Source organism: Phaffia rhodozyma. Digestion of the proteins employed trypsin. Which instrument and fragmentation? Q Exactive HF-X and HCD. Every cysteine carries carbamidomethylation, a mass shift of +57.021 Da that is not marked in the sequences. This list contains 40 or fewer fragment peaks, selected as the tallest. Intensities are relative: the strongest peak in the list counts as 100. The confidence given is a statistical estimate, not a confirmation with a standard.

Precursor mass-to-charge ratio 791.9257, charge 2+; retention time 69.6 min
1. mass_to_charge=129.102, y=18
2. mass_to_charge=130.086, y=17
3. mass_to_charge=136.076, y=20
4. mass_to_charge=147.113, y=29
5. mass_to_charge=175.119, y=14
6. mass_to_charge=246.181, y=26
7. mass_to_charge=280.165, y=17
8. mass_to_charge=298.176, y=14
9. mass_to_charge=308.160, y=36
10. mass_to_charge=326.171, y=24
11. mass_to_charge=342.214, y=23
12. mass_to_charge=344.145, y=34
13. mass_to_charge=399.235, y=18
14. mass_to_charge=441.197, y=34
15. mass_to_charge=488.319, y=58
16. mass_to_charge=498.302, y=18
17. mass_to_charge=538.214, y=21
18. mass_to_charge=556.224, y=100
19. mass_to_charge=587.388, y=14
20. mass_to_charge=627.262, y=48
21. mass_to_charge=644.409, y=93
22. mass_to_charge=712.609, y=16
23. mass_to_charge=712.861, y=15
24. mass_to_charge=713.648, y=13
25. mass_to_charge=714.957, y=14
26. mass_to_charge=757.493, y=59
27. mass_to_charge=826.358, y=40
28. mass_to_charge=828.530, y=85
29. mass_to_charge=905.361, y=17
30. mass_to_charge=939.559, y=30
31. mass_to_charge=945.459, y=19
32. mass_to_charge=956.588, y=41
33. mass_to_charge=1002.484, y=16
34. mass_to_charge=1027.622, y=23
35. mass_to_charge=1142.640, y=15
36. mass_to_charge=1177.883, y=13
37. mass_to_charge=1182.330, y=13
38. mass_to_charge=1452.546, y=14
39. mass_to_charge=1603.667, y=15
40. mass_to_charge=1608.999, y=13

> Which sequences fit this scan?
[-17.0265]-QTIDDAQALGVK[+114.0429]VK [very strong, 99%]

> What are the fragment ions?
129.102 y1-H2O, 130.086 y1-NH3, 147.113 y1, 246.181 y2, 298.176 a3, 308.160 b3-H2O, 326.171 b3, 342.214 internal VK[+114.0429], 344.145 internal IDD, 399.235 internal GVK[+114.0429], 441.197 b4, 488.319 y3, 498.302 internal GVK[+114.0429]V, 538.214 b5-H2O, 556.224 b5, 587.388 y4, 627.262 b6, 644.409 y5, 757.493 y6, 826.358 b8, 828.530 y7, 939.559 y8-NH3, 956.588 y8, 1027.622 y9

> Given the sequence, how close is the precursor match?
The calculated m/z equals 791.9254; accordingly, the error equals +0.4 ppm.